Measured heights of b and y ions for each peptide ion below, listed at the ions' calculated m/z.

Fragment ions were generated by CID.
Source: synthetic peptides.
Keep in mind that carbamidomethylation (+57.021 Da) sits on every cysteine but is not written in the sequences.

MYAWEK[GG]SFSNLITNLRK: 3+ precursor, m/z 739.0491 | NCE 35
295.111 : 18% [b2]
303.214 : 2% [y2]
316.198 : 2% [y5++]
366.148 : 28% [b3]
372.740 : 3% [y6++]
416.298 : 1% [y3]
429.282 : 2% [y7++]
486.303 : 4% [y8++]
530.341 : 15% [y4]
552.228 : 7% [b4]
579.258 : 3% [b8++]
603.354 : 14% [y10++]
622.774 : 4% [b9++]
631.389 : 32% [y5]
646.870 : 42% [y11++]
679.795 : 3% [b10++]
681.270 : 10% [b5]
744.473 : 7% [y6]
767.939 : 48% [y12++]
792.879 : 4% [b12++]
832.460 : 40% [y13++]
843.403 : 1% [b13++]
857.557 : 5% [y7]
923.408 : 11% [b6]
925.500 : 83% [y14++]
956.967 : 2% [b15++]
961.018 : 100% [y15++]
971.600 : 4% [y8]
1010.440 : 7% [b7]
1035.017 : 13% [b16++]
1042.550 : 58% [y16++]
1058.632 : 1% [y9]
1205.700 : 1% [y10]
1292.732 : 2% [y11]
1471.667 : 1% [b11]

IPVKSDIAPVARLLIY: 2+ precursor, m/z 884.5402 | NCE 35
310.213 : 2% [b3]
438.307 : 5% [b4]
525.340 : 2% [b5]
622.374 : 2% [y11++]
624.377 : 4% [b12++]
640.366 : 12% [b6]
677.434 : 6% [y5]
680.919 : 16% [b13++]
729.938 : 22% [y13++]
737.461 : 60% [b14++]
748.472 : 5% [y6]
753.451 : 13% [b7]
779.472 : 7% [y14++]
794.003 : 100% [b15++]
824.488 : 23% [b8]
827.998 : 23% [y15++]
847.540 : 1% [y7]
944.593 : 41% [y8]
1015.630 : 27% [y9]
1020.609 : 3% [b10]
1091.646 : 2% [b11]
1128.714 : 13% [y10]
1243.741 : 9% [y11]
1247.747 : 1% [b12]
1330.773 : 24% [y12]
1360.831 : 1% [b13]
1458.868 : 4% [y13]
1473.915 : 1% [b14]
1557.936 : 2% [y14]

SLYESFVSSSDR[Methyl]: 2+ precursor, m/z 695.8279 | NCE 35
201.123 : 1% [b2]
304.162 : 6% [y2]
364.187 : 9% [b3]
391.194 : 15% [y3]
478.226 : 39% [y4]
493.229 : 13% [b4]
514.238 : 18% [y9++]
565.258 : 100% [y5]
580.261 : 14% [b5]
595.770 : 55% [y10++]
652.312 : 3% [y11++]
664.326 : 62% [y6]
727.330 : 18% [b6]
811.394 : 27% [y7]
826.398 : 47% [b7]
898.427 : 40% [y8]
913.430 : 19% [b8]
1000.462 : 6% [b9]
1027.469 : 21% [y9]
1087.494 : 3% [b10]
1190.532 : 12% [y10]
1202.521 : 3% [b11]

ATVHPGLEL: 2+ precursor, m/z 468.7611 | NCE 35
132.102 : 1% [y1]
173.092 : 11% [b2]
253.640 : 9% [b5++]
261.145 : 13% [y2]
338.692 : 4% [b7++]
374.229 : 2% [y3]
382.719 : 5% [y7++]
403.214 : 71% [b8++]
409.219 : 29% [b4]
431.250 : 3% [y4]
433.243 : 6% [y8++]
528.303 : 33% [y5]
563.294 : 3% [b6]
665.362 : 27% [y6]
676.378 : 72% [b7]
764.430 : 45% [y7]
805.420 : 100% [b8]
865.478 : 2% [y8]

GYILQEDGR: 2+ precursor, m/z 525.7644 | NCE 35
175.119 : 6% [y1]
221.092 : 17% [b2]
232.140 : 7% [y2]
238.609 : 1% [y4++]
302.638 : 1% [y5++]
334.176 : 61% [b3]
347.167 : 38% [y3]
359.180 : 3% [y6++]
415.722 : 46% [y7++]
447.260 : 40% [b4]
476.210 : 54% [y4]
497.254 : 39% [y8++]
575.319 : 21% [b5]
604.269 : 81% [y5]
704.361 : 27% [b6]
717.353 : 100% [y6]
819.388 : 4% [b7]
830.437 : 26% [y7]
876.410 : 5% [b8]

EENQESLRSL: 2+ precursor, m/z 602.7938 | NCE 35
219.134 : 11% [y2]
259.092 : 3% [b2]
375.235 : 34% [y3]
473.751 : 13% [y8++]
488.319 : 15% [y4]
493.731 : 6% [b8++]
501.194 : 3% [b4]
537.247 : 100% [b9++]
538.273 : 7% [y9++]
575.351 : 30% [y5]
630.237 : 3% [b5]
704.394 : 18% [y6]
830.353 : 2% [b7]
832.452 : 4% [y7]
946.495 : 15% [y8]
986.454 : 8% [b8]
1073.486 : 1% [b9]
1075.538 : 14% [y9]

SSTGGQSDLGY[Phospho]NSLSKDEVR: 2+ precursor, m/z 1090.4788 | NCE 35
403.230 : 6% [y3]
518.257 : 12% [y4]
605.253 : 3% [b7]
646.352 : 4% [y5]
674.301 : 2% [y11++]
720.279 : 8% [b8]
730.843 : 11% [y12++]
733.384 : 44% [y6]
788.356 : 7% [y13++]
831.854 : 3% [b16++]
833.364 : 10% [b9]
846.468 : 7% [y7]
889.367 : 4% [b17++]
895.901 : 3% [y15++]
924.412 : 7% [y16++]
933.500 : 36% [y8]
952.923 : 9% [y17++]
953.889 : 9% [b18++]
1003.423 : 30% [b19++]
1047.543 : 42% [y9]
1133.415 : 8% [b11]
1247.458 : 12% [b12]
1290.573 : 10% [y10]
1334.490 : 4% [b13]
1347.594 : 51% [y11]
1447.574 : 8% [b14]
1460.678 : 100% [y12]
1575.705 : 9% [y13]
1662.701 : 15% [b16]
1777.728 : 6% [b17]
1904.839 : 5% [y17]
1906.770 : 4% [b18]